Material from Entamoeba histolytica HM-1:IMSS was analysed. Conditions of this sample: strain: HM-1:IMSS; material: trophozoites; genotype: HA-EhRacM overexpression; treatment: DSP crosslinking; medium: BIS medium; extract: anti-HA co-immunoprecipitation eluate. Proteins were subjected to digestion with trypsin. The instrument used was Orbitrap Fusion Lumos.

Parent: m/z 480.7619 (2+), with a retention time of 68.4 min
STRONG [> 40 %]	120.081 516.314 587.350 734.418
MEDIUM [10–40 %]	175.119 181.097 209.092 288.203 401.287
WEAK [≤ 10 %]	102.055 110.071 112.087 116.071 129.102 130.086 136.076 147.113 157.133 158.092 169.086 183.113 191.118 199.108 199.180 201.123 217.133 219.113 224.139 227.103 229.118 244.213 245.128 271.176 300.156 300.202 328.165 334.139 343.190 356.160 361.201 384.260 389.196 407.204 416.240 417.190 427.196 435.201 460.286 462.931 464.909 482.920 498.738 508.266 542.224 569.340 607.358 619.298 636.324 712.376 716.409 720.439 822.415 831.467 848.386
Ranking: {"EPFADLLR": "secure"}
PTMs: none
Molecular formula: C44H69N11O13
Mass error: +1.7 ppm
Bonds covered: 7 of 7
From protein: Zn-dependent peptidase, putative (EHI_124430, C4LZH9)
Order taken from the database: none
Marked peaks: 102.055 -> a1+; 112.087 -> immonium R-NH3; 120.081 -> immonium F; 158.092 -> y1-NH3+; 175.119 -> y1+; 191.118 -> internal-FA-CO; 199.108 -> a2+; 201.123 -> internal-DL-CO; 209.092 -> b2-H2O+; 217.133 -> internal-PF-CO; 219.113 -> internal-FA; 227.103 -> b2+; 229.118 -> internal-DL; 245.128 -> internal-PF; 271.176 -> y2-NH3+; 288.203 -> y2+; 300.156 -> internal-ADL; 334.139 -> internal-FAD; 356.160 -> b3-H2O+; 384.260 -> y3-NH3+; 401.287 -> y3+; 416.240 -> y7++; 427.196 -> b4-H2O+; 516.314 -> y4+; 542.224 -> b5-H2O+; 569.340 -> y5-H2O+; 587.350 -> y5+; 716.409 -> y6-H2O+; 734.418 -> y6+; 831.467 -> y7+